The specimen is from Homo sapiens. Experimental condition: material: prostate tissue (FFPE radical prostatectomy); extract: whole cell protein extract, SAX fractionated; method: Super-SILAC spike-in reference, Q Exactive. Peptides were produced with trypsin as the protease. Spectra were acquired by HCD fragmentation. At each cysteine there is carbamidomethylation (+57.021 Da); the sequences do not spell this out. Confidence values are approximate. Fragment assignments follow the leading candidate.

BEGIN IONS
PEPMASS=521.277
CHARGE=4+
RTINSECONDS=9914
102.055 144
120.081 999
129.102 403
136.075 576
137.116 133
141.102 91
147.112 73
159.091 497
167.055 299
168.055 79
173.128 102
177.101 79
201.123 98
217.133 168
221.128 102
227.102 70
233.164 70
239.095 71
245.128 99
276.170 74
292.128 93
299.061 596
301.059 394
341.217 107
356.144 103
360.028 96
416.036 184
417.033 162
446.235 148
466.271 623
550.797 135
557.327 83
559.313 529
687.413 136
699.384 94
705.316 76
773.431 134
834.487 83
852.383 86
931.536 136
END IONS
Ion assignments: [(446.235, "y4"), (559.313, "y5"), (687.413, "y6"), (834.487, "y7"), (931.536, "y8"), (466.271, "y8++"), (276.170, "b2"), (705.316, "b6"), (852.383, "b7"), (550.797, "y9-NH3++"), (173.128, "internal-LS-CO"), (201.123, "internal-LS"), (217.133, "internal-PF-CO"), (245.128, "internal-PF"), (102.055, "imm(E)"), (120.081, "imm(F)"), (159.091, "imm(W)")]
Peptide call: FKEAN(deam)NFLWPFKLSSPR
Match confidence: 50%
Alternatives: FKEANN(deam)FLWPFKLSSPR 45%
Source protein: Large ribosomal subunit protein uL30 (RPL7, P18124)
Location: 201-217
Species: Homo sapiens
Precursor neutral mass: 2081.079 Da